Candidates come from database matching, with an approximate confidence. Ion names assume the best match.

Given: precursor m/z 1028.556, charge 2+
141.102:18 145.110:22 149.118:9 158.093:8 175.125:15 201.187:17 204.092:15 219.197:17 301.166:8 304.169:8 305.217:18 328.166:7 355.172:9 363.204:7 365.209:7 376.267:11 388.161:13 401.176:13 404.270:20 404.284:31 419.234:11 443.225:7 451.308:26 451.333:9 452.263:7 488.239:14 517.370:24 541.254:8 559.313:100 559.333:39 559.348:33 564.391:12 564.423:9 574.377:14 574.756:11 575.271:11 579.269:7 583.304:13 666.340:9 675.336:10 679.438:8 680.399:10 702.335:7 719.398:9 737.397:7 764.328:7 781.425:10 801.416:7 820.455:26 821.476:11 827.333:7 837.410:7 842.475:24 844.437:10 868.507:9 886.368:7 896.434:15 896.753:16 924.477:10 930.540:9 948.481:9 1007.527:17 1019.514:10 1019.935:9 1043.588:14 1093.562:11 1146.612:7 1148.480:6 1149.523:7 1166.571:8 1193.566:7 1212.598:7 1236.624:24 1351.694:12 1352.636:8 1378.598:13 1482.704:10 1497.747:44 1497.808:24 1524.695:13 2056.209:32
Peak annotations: 158.09: y1-NH3, 363.20: y3, 404.28: b1, 517.37: b2, 559.31: y5, 574.38: b3, 820.46: b5, 844.44: y8, 1007.53: y9, 1019.51: parent-H2O^2+, 1236.62: y11, 1482.70: y13, 1497.75: b11
Candidate sequences:
1) (itraq8)-VLGMDQTYGLDPVSTR	firm, 99%
Elemental formula: C82[13C]7H146N23[15N]O29S
Calculated mass: 2055.0613 Da
Backbone bonds with an ion: 8 of 15
Precursor neutral mass: 2055.097 Da

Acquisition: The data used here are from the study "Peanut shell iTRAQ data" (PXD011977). In terms of species, the sample is from Arachis hypogaea. Experimental condition: run type: fraction series; material: shell; extract: high-pH reversed-phase peptide fraction; itraq channels: mixed treatment conditions. Protein digestion was performed with trypsin. Recorded on TripleTOF 5600.